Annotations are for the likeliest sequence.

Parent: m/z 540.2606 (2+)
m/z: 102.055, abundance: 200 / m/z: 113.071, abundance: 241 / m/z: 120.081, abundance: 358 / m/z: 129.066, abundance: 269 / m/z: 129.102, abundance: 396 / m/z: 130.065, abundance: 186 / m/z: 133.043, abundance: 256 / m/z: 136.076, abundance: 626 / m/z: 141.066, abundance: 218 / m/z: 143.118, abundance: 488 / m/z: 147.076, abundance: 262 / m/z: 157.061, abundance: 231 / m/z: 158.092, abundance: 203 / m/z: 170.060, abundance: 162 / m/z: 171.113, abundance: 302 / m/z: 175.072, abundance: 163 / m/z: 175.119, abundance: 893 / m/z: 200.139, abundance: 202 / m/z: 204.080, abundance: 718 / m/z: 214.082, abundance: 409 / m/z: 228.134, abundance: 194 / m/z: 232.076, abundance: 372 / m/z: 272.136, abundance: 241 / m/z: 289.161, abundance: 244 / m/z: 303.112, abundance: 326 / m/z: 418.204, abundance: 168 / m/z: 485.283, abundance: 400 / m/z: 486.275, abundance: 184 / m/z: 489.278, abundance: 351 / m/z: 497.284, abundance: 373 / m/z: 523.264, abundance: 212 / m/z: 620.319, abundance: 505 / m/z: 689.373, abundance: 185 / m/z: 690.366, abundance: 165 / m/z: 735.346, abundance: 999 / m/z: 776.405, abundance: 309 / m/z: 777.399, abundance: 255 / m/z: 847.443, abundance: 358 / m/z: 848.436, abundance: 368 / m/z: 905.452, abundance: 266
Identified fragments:
147.076,a2
157.061,b2-H2O
158.092,y1-NH3
175.072,b2
175.119,y1
214.082,b3-H2O
228.134,IGG internal
272.136,y3-NH3
289.161,y3
489.278,y5
620.319,y6
735.346,y7
848.436,y8
905.452,y9
Suggested sequence: SSGIDMSIGGR
Confidence: 99%
Mods: none; Elemental formula: C42H74N14O17S; Error: -1.0 ppm; Cleavages seen: 7 of 10; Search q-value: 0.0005; Neutral mass: 1078.507 Da

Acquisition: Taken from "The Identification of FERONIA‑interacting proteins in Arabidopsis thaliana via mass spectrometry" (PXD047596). This one is from Arabidopsis thaliana. The proteins were cleaved with trypsin. The instrument in this experiment was Q Exactive HF-X; ions were fragmented by HCD.